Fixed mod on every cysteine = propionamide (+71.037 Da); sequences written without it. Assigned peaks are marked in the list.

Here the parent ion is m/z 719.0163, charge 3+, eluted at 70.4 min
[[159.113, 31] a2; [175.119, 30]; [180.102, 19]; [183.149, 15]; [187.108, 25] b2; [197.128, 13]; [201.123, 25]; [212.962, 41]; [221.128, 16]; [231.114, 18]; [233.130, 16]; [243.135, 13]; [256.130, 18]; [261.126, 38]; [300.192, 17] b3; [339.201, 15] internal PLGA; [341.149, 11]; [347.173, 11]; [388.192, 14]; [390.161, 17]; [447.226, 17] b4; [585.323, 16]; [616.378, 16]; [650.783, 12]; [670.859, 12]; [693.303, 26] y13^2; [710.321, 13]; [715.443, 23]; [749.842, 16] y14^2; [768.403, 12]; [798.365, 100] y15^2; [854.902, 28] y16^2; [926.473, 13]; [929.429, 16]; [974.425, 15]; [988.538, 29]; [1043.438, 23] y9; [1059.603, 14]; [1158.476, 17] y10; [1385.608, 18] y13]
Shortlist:
- SVIM(ox)LPLGAVDDGEHSQNEK, 0.90
Mods: oxidation on M4 | Calculated mass: 2154.0263 Da | Precursor mass error: +0.4 ppm | Bond coverage: 8 of 19 | Protein match: Carnosine dipeptidase 1 (CNDP1, F1MWP9) | Position in protein: 464-483 | Taxon: Bos taurus | Stretches of unproven order: S1-V2, G8-V10, D12-K20

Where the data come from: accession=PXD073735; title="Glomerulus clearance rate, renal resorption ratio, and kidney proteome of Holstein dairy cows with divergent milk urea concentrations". Organism of origin: Bos taurus. Recorded for this sample: strain: German Holstein; material: kidney cortex and medulla; medium: total mixed ration, 15% crude protein. The digest was prepared with trypsin. Tandem mass spectra were obtained on Q Exactive HF.